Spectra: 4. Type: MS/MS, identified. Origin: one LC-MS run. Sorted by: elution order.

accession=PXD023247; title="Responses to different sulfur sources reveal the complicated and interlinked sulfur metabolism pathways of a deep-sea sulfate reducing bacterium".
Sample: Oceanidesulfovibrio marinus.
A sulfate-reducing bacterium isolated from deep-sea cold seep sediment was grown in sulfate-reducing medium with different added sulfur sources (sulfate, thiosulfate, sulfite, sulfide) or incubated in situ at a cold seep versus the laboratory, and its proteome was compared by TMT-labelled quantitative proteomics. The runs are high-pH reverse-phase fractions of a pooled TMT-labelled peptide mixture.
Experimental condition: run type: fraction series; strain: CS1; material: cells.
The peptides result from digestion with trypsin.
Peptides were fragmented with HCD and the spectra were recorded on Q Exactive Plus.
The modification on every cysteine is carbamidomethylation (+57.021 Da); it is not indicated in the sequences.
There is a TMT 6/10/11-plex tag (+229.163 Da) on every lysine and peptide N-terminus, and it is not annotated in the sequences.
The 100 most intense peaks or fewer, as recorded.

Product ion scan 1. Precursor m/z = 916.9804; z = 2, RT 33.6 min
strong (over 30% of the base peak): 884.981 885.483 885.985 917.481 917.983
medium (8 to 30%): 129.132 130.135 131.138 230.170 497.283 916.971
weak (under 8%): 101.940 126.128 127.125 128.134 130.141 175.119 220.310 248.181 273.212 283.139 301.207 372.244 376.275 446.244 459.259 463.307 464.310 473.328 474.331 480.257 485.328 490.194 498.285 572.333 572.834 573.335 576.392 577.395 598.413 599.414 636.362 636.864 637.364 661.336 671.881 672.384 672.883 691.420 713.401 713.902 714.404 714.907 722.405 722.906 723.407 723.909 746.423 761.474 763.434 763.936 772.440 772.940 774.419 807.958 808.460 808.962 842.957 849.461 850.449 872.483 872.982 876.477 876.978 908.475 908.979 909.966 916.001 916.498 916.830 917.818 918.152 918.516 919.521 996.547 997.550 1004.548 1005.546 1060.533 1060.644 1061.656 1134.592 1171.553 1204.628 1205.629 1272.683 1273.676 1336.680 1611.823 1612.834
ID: AALIYGQM[Oxidation]NEPPGAR, probability 90%
Molecular formula: C77[13C]4H130N21[15N]O24S | Calculated mass: 1831.9454 Da | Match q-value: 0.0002 | Neutral mass: 1831.946 Da
Fragment ions:
175.119	y1
497.283	y5
301.207	b1
372.244	b2
485.328	b3
598.413	b4
761.474	b5
1336.680	b10
480.257	y5-NH3
1171.553	y11-CH4SO
1272.683	b10-CH4SO
273.212	a1
884.981	p-CH4SO^2
230.170	tag ion
126.128	tag reporter
127.125	tag reporter
128.134	tag reporter
129.132	tag reporter
130.135	tag reporter
130.141	tag reporter
131.138	tag reporter
498.285	y5 iso1
599.414	b4 iso1
1273.676	b10-CH4SO iso1
Probably co-isolated: CKPLADAGATVAESPEDISK/3 at m/z 916.17, with y1 376.275, y2 463.307, y3 576.392, y4 691.420, y7 1004.548, y9 1204.628

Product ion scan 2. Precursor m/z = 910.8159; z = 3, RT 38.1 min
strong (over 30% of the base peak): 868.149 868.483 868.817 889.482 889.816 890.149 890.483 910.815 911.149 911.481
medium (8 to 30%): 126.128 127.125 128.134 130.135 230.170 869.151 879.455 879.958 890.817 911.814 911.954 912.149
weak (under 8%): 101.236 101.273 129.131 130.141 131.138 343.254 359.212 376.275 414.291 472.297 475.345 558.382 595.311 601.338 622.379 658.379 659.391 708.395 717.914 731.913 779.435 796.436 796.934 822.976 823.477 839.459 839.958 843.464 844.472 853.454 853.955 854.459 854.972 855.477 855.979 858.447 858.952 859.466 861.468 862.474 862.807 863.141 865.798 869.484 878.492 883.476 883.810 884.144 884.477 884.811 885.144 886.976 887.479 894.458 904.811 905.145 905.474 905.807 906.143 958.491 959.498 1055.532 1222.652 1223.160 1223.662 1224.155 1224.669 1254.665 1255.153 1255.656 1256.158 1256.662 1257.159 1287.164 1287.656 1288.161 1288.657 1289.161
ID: EIELEDKFENM[Oxidation]GAQM[Oxidation]VK, probability 99%
Molecular formula: C110[13C]12H199N24[15N]3O38S2 | Calculated mass: 2729.4224 Da | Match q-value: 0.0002 | Neutral mass: 2729.426 Da
Fragment ions:
376.275	y1
475.345	y2
622.379	y3
878.492	y6
886.976	y11^2
359.212	b1
472.297	b2
601.338	b3
843.464	b5
958.491	b6
658.379	b7^2
731.913	b8^2
796.436	b9^2
853.454	b10^2
558.382	y3-CH4SO
854.972	y11-CH4SO^2
889.482	p-CH4SO^3
904.811	p-H2O^3
905.145	p-NH3^3
910.815	p^3
230.170	tag ion
126.128	tag reporter
127.125	tag reporter
128.134	tag reporter
129.131	tag reporter
130.135	tag reporter
130.141	tag reporter
131.138	tag reporter
796.934	b9^2 iso1
844.472	b5 iso1
853.955	b10^2 iso1
854.459	b10^2 iso2
855.477	y11-CH4SO^2 iso1
855.979	y11-CH4SO^2 iso2
887.479	y11^2 iso1
889.816	p-CH4SO^3 iso1
890.149	p-CH4SO^3 iso2
890.483	p-CH4SO^3 iso3
905.474	p-NH3^3 iso1
905.807	p-NH3^3 iso2
906.143	p-NH3^3 iso3
911.149	p^3 iso1
911.481	p^3 iso2
911.814	p^3 iso3
959.498	b6 iso1

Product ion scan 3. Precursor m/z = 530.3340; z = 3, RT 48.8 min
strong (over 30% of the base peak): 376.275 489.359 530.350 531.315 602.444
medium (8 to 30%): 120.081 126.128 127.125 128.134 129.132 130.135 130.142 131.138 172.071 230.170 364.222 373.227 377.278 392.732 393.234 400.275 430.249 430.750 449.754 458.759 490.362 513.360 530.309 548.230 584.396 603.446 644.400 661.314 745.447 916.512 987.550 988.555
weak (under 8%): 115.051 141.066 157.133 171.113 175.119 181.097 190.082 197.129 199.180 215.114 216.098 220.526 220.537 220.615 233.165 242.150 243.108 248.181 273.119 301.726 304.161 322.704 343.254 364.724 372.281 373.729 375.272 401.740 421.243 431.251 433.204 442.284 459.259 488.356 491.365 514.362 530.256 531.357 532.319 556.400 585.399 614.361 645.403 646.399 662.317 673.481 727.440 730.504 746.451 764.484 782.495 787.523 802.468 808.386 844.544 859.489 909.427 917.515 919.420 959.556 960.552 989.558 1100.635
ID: GIMLTGGGALLK, probability 95%
Molecular formula: C66[13C]8H131N15[15N]2O18S | Calculated mass: 1587.9788 Da | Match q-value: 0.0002 | Neutral mass: 1587.980 Da
Fragment ions:
376.275	y1
489.359	y2
602.444	y3
301.726	y3^2
673.481	y4
730.504	y5
787.523	y6
844.544	y7
400.275	b2
644.400	b4
745.447	b5
802.468	b6
859.489	b7
916.512	b8
987.550	b9
1100.635	b10
727.440	b5-H2O
372.281	a2
959.556	a9
115.051	int GG
172.071	int GGG
216.098	int TGG
242.150	int GAL
243.108	int GGGA
273.119	int TGGG
230.170	tag ion
126.128	tag reporter
127.125	tag reporter
128.134	tag reporter
129.132	tag reporter
130.135	tag reporter
130.142	tag reporter
131.138	tag reporter
377.278	y1 iso1
490.362	y2 iso1
491.365	y2 iso2
603.446	y3 iso1
645.403	b4 iso1
746.451	b5 iso1
917.515	b8 iso1
960.552	a9 iso1
988.555	b9 iso1
989.558	b9 iso2
Probably co-isolated: LLGAPTFLDEER/3 at m/z 530.63, with y1 175.119, y2 304.161, y3 433.204, b3 513.360, y4 548.230, b4 584.396, y5 661.314, b6 782.495, y6 808.386, y7 909.427

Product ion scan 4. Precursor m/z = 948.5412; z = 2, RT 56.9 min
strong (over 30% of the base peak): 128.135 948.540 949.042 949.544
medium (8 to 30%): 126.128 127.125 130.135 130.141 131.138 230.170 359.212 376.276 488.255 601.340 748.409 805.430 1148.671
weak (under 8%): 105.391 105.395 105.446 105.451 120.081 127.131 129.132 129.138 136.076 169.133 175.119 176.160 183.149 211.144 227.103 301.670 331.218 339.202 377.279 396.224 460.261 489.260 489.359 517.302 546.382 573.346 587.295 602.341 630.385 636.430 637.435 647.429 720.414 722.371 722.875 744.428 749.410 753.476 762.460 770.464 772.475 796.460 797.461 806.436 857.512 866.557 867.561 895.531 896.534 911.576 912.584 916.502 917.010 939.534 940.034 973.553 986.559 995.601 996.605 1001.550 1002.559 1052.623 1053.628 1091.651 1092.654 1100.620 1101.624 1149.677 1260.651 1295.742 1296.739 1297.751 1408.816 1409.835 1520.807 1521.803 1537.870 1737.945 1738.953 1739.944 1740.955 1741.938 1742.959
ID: EEIFGPVVCFIK, probability 99%
Molecular formula: C84[13C]8H144N16[15N]2O22S | Calculated mass: 1895.0632 Da | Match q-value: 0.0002 | Neutral mass: 1895.068 Da
Fragment ions:
376.276	y1
489.359	y2
636.430	y3
796.460	y4
895.531	y5
1091.651	y7
1148.671	y8
1295.742	y9
1408.816	y10
1537.870	y11
359.212	b1
488.255	b2
601.340	b3
748.409	b4
805.430	b5
1001.550	b7
1100.620	b8
1260.651	b9
1520.807	b11
331.218	a1
460.261	a2
573.346	a3
720.414	a4
973.553	a7
939.534	p-H2O^2
948.540	p^2
120.081	Imm-F
230.170	tag ion
126.128	tag reporter
127.125	tag reporter
127.131	tag reporter
128.135	tag reporter
129.132	tag reporter
129.138	tag reporter
130.135	tag reporter
130.141	tag reporter
131.138	tag reporter
377.279	y1 iso1
489.260	b2 iso1
602.341	b3 iso1
637.435	y3 iso1
749.410	b4 iso1
797.461	y4 iso1
806.436	b5 iso1
896.534	y5 iso1
940.034	p-H2O^2 iso1
949.042	p^2 iso1
949.544	p^2 iso2
1002.559	b7 iso1
1092.654	y7 iso1
1101.624	b8 iso1
1149.677	y8 iso1
1296.739	y9 iso1
1297.751	y9 iso2
1521.803	b11 iso1